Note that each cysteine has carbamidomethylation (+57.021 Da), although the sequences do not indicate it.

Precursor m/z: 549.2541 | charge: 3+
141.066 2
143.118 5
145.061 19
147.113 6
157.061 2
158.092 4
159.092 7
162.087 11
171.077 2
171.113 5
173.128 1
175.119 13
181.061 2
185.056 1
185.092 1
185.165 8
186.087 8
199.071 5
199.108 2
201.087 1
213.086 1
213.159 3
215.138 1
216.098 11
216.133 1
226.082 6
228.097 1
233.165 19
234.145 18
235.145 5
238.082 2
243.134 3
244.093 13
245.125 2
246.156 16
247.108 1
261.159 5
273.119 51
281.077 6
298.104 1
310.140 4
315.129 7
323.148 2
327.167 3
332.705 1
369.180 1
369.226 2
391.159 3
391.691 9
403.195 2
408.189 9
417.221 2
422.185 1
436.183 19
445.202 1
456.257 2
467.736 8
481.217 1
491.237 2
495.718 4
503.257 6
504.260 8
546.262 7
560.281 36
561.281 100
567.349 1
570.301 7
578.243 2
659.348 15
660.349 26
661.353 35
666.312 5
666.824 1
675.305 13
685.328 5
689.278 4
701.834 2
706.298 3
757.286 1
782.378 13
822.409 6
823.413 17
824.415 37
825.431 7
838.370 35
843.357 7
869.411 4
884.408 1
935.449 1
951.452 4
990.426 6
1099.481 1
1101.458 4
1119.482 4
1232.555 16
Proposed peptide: NEAVLEFHQNDDSK
Reliability: secure
Formula: C69H104N20O27
Calculated mass: 1644.7380 Da
Mass error: +1.5 ppm
Share of listed intensity explained: 15%
Taxon: Caenorhabditis elegans
Precursor neutral mass: 1644.740 Da
Residues the ladder does not order: N1-E2, N10-D12
Identified fragments:
234.145,y2
1232.555,y10
244.093,b2
216.098,a2
315.129,b3
843.357,y7
147.113,y1
990.426,y8
226.082,b2-H2O
666.312,y11 2+
689.278,y6-NH3
495.718,y8 2+
1101.458,y9-H2O
1119.482,y9
706.298,y6
578.243,y5
701.834,y12 2+
298.104,b3-NH3
422.185,y7 2+
216.133,y2-H2O

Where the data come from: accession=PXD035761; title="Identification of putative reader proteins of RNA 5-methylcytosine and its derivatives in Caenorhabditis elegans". The origin of the sample is Caenorhabditis elegans. Protease: trypsin. Instrument = Q Exactive. Multiply charged fragments may be listed at their singly charged m/z, since the data were charge-deconvoluted.